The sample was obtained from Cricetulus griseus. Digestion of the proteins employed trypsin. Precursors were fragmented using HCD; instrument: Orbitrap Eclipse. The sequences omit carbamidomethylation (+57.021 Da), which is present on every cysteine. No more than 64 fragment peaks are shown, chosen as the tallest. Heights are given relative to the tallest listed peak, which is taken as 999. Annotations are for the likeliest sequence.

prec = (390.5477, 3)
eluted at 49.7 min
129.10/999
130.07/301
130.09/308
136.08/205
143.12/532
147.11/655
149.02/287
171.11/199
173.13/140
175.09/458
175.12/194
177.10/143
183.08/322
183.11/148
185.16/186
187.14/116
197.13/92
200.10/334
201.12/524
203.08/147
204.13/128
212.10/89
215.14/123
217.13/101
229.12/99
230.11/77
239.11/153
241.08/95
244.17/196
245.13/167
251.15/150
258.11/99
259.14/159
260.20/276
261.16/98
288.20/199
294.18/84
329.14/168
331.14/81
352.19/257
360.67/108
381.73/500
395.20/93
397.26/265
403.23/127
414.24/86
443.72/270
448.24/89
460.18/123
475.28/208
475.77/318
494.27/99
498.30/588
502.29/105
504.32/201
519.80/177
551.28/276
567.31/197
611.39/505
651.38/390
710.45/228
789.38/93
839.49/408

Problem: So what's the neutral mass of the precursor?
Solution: 1168.621 Da, i.e. (m/z − 1.00728) × 3.

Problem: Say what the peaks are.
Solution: 147.11 [y1 +K], 260.20 [y2 +L], 397.26 [y3 +H], 498.30 [y4 +T], 611.39 [y5 +L], 710.45 [y6 +V], 839.49 [y7 +E], 519.80 [y9++ +AQ], 203.08 [b2 +MA], 331.14 [b3 +Q], 460.18 [b4 +E], 129.10 [y1-H2O], 130.09 [y1-NH3], 475.28 [y8-H2O++], 475.77 [y8-NH3++], 175.09 [a2], 329.14 [internal AQE]

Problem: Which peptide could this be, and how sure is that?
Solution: MAQEVLTHLK
Match confidence: 0.99

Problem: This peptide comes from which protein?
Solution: Exportin-1 (H671_1g3232, A0A061II77), residues 45 to 54; number of other genes with the same peptide: 1.

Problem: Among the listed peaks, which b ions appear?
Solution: b2, b3 and b4.